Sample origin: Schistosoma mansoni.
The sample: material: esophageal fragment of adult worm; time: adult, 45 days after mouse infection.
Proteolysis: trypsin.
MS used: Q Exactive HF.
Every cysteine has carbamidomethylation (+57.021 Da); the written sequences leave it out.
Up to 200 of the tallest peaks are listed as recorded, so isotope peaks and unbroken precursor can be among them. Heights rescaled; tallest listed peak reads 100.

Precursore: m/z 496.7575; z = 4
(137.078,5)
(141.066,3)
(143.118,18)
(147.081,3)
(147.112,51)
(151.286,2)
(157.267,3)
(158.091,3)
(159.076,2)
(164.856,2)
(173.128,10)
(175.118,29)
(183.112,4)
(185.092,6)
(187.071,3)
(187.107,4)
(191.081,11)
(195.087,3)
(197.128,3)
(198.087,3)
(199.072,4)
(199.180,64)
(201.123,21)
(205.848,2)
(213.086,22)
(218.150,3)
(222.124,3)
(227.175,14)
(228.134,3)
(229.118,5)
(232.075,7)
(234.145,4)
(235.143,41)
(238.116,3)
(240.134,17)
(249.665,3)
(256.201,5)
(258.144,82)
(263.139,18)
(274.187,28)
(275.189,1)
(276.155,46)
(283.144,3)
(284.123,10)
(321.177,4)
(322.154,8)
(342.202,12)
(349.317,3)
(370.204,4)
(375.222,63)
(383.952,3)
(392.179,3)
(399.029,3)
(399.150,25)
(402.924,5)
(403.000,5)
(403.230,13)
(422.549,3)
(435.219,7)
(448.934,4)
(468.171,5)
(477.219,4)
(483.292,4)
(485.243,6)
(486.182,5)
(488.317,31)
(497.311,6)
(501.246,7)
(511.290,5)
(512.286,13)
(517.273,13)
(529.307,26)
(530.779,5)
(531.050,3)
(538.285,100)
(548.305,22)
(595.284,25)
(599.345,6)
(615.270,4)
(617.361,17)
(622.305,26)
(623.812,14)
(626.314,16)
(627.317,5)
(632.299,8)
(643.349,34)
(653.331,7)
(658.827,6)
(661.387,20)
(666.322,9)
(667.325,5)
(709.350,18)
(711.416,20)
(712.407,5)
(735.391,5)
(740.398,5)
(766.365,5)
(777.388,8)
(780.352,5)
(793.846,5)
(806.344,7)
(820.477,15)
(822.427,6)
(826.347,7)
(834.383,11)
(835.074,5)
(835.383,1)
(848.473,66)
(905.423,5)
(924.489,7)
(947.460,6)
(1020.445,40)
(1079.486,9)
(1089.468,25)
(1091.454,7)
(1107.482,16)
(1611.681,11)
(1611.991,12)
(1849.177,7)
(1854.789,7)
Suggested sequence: IIDVNRHPDADSLYVEK
How sure: 0.99
Alternative assignments: none in contention
PTMs: none
Theoretical neutral mass: 1983.0062 Da
Precursor error: -2.6 ppm
Share of listed intensity explained: 39%
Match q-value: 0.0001
Species: Schistosoma mansoni
Residues whose order the peaks leave open: V4-R6, P8-D9, A10-D11, S12-L13
Identified fragments: 147.112 is y(1), 276.155 is y(2), 375.222 is y(3), 538.285 is y(4), 227.175 is b(2), 342.202 is b(3), 711.416 is b(6), 848.473 is b(7), 530.779 is b(9)++, 623.812 is b(11)++, 258.144 is y(2)-H2O, 199.180 is a(2), 820.477 is a(7), 284.123 is internal-PDA, 392.179 is internal-YVE, 399.150 is internal-PDAD, 485.243 is internal-DVNR, 486.182 is internal-PDADS